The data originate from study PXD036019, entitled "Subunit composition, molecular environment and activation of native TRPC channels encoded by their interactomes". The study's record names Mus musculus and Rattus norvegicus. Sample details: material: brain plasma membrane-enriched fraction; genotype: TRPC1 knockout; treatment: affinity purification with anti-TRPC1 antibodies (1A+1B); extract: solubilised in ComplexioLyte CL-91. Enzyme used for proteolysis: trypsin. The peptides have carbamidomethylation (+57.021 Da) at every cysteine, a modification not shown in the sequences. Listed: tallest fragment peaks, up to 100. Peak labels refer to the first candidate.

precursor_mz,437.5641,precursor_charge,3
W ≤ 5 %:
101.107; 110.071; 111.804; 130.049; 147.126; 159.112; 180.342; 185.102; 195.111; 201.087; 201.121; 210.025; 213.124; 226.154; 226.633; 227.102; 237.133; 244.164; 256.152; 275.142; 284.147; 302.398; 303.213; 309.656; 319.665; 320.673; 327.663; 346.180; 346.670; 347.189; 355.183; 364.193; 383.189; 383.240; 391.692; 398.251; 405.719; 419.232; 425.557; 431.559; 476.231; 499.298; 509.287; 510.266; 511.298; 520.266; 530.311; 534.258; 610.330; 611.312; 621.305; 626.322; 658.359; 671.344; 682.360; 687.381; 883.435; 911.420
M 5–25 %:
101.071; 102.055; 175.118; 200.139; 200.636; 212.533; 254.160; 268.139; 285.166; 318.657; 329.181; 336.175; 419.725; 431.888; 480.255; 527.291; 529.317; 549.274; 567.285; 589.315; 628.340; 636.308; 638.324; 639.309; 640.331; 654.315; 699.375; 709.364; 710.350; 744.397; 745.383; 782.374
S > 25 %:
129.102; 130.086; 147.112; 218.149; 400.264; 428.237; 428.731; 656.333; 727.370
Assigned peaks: 727.370 y6-NH3; 400.264 y3; 200.636 y3 2+; 175.118 y1; 254.160 b2; 102.055 immonium E; 101.071 immonium Q; 567.285 b5; 654.315 b6; 480.255 b4; 744.397 y6; 782.374 b7; 431.888 precursor-NH3 3+; 636.308 b6-H2O; 318.657 b6-H2O 2+; 549.274 b5-H2O; 256.152 y4-H2O 2+; 327.663 b6 2+; 431.559 precursor-H2O 3+; 391.692 b7 2+; 364.193 y6-NH3 2+; 911.420 b8; 320.673 y5-NH3 2+; 383.240 y3-NH3; 883.435 a8; 511.298 y4-H2O; 303.213 y2; 101.107 immonium K; 626.322 a6; 237.133 b2-NH3; 275.142 b5-H2O 2+; 284.147 b5 2+
Peptide: PRPESSQEPKR, confident
PTMs: none | Chemical formula: C54H91N19O19 | Calculated monoisotopic mass: 1309.6739 Da | Precursor mass error: -2.6 ppm | Bond coverage: 8 of 10 | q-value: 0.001 | Source protein: Protein bassoon (Bsn, O88737) | Protein's organism: Mus musculus | Residues whose order the peaks leave open: P1-R2, P3-E4